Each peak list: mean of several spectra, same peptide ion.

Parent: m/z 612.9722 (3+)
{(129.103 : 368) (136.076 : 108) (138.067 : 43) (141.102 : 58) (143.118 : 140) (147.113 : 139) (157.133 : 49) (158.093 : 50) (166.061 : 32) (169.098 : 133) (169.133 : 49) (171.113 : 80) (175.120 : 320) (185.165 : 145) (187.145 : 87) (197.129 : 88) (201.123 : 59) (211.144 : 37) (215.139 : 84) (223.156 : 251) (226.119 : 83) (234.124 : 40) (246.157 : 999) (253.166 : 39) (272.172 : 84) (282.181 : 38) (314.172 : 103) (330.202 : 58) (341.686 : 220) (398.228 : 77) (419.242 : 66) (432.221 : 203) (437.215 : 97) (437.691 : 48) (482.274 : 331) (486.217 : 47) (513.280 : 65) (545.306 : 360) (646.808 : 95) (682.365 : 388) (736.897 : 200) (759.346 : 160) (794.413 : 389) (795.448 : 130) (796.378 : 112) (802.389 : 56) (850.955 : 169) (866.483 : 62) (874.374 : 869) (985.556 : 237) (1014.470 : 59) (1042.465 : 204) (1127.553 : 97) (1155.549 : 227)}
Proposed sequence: LRNEMDDPALHIADAR (confidence 0.99)
Elemental formula: C76H125N25O26S
Calculated monoisotopic mass: 1835.8948 Da
Share of listed intensity explained: 64%
Species: Escherichia coli
Order taken from the database: L1-E4, M5-D6, A13-D14
Peak assignments: 141.102 internal PA-CO; 158.093 y1-NH3; 169.098 internal PA; 175.120 y1; 246.157 y2; 253.166 b2-NH3; 282.181 internal PAL; 341.686 y6++; 398.228 y7++; 419.242 internal PALH; 432.221 y4; 437.215 internal HIAD; 437.691 b7++; 482.274 y9++; 486.217 b8++; 513.280 b4; 545.306 y5; 646.808 b11++; 682.365 y6; 759.346 b6; 795.448 y7; 796.378 b14++; 866.483 y8; 874.374 b7; 1014.470 a9; 1042.465 b9; 1127.553 a10; 1155.549 b10

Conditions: The sample originates from Escherichia coli. Fragmentation technique: HCD.